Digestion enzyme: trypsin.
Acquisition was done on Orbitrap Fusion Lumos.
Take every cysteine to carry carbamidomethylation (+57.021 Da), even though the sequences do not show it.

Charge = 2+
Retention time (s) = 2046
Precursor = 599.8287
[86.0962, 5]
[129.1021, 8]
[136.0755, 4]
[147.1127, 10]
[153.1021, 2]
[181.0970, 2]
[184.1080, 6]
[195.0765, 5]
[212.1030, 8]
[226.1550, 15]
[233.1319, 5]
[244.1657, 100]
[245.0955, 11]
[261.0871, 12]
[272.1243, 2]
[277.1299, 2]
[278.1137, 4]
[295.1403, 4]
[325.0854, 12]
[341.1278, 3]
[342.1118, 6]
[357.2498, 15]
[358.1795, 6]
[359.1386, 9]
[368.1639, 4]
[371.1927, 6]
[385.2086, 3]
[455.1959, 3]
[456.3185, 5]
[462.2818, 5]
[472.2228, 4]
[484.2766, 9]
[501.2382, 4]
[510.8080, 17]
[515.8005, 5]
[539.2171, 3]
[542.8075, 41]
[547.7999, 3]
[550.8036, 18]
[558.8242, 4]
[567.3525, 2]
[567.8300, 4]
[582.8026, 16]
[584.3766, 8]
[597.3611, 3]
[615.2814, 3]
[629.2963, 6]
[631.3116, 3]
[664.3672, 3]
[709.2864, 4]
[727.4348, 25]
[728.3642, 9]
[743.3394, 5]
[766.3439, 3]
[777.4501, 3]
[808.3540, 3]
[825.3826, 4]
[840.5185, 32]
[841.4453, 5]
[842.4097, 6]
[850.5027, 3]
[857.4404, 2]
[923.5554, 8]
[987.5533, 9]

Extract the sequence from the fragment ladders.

The neutral mass of the precursor (m/z 599.8287, 2+) is 1197.643 Da.

For the y series, read from the C-terminus and start from water plus a proton (19.018):
y1 147.1127: +128.0949 = K
y2 244.1657: +97.0530 = P
y3 357.2498: +113.0841 = L/I
y4 456.3185: +99.0687 = V
y5 584.3766: +128.0581 = Q
y6 727.4348: +143.0582 = E(+14.02)
y7 840.5185: +113.0837 = L/I
y8 987.5533: +147.0348 = M(+15.99)
Spacing between the final y ion and MH+: 211.10 = a gap that fits N + P (order open)

The b ladder begins at 1.007 (a proton) and is read from the N-terminus:
b2 212.1030: +211.0957 = a gap that fits N + P (order open)
b3 359.1386: +147.0356 = M(+15.99)
b4 472.2228: +113.0842 = L/I
b5 615.2814: +143.0586 = E(+14.02)
b6 743.3394: +128.0580 = Q
b7 842.4097: +99.0703 = V
The last b ion falls 338.23 short of MH+ minus water, which corresponds to residues not identified by this step

The steps fix (211.0957 Da)M(ox)LE(me)QVLPK, where a mass stands for residues that they leave open. Any L could be I.

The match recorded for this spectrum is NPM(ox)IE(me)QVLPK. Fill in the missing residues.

211.0957: NP, 211.096 by calculation
Its calculated mass is 1197.643 Da, and the precursor gives 1197.643.

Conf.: 90%
Fragment assignments:
86.0962 L/I immonium
129.1021 y1-H2O
147.1127 y1
184.1080 a2
195.0765 b2-NH3
212.1030 b2
226.1550 y2-H2O
244.1657 y2
245.0955 internal PM(ox)
272.1243 internal E(me)Q
295.1403 b3-CH4SO
341.1278 b3-H2O
342.1118 b3-NH3
357.2498 y3
358.1795 internal PM(ox)I
359.1386 b3
371.1927 internal E(me)QV
385.2086 internal IE(me)Q
455.1959 b4-NH3
456.3185 y4
472.2228 b4
484.2766 internal IE(me)QV
501.2382 internal PM(ox)IE(me)
510.8080 y9-CH4SO^2
542.8075 y9^2
567.3525 y5-NH3
567.8300 p-CH4SO^2
584.3766 y5
615.2814 b5
629.2963 internal PM(ox)IE(me)Q
727.4348 y6
728.3642 internal PM(ox)IE(me)QV
743.3394 b6
825.3826 b7-NH3
840.5185 y7
842.4097 b7
923.5554 y8-CH4SO
987.5533 y8